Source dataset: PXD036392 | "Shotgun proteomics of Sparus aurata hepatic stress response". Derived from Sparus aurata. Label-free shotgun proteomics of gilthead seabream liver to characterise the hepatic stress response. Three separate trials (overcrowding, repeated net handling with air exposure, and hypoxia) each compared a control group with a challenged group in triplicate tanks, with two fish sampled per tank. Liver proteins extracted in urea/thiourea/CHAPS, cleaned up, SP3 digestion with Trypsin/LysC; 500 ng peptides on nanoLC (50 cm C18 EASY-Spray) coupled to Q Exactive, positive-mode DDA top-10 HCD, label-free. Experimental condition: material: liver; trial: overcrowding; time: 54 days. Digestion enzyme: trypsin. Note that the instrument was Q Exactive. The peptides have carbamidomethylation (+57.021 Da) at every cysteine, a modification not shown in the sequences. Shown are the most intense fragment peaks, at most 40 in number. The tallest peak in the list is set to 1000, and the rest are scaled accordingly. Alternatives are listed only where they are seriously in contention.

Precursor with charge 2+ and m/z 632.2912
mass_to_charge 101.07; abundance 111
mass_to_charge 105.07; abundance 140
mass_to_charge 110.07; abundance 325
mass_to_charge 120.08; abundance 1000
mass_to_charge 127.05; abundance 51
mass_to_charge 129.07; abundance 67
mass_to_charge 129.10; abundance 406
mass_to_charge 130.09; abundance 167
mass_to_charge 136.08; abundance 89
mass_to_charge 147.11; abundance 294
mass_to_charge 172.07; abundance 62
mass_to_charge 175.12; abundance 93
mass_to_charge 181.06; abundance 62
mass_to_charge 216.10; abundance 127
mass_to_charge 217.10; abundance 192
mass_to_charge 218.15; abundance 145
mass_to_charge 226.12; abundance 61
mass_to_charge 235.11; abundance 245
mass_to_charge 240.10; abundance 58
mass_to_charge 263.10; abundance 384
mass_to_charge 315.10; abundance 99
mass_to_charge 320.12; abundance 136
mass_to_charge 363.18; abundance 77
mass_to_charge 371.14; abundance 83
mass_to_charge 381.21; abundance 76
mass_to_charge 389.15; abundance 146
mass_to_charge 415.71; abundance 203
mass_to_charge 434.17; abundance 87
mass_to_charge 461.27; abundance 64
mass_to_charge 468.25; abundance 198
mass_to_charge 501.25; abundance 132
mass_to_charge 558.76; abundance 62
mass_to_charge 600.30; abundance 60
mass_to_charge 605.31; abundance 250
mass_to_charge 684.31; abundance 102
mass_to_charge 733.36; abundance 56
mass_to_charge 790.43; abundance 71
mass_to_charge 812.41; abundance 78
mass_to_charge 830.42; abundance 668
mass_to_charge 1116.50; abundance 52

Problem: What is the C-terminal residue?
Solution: Lysine, K.

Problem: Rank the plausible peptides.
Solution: FDGNPQHSYAK
Confidence: 99%

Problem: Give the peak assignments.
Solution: 147.11 -> y1 | 218.15 -> y2 | 381.21 -> y3 | 468.25 -> y4 | 605.31 -> y5 | 733.36 -> y6 | 830.42 -> y7 | 415.71 -> y7++ | 501.25 -> y9++ | 1116.50 -> y10 | 558.76 -> y10++ | 263.10 -> b2 | 320.12 -> b3 | 434.17 -> b4 | 129.10 -> y1-H2O | 130.09 -> y1-NH3 | 812.41 -> y7-H2O | 235.11 -> a2 | 172.07 -> int(GN) | 226.12 -> int(PQ) | 363.18 -> int(PQH) | 684.31 -> int(PQHSYA) | 101.07 -> imm Q | 110.07 -> imm H | 120.08 -> imm F | 136.08 -> imm Y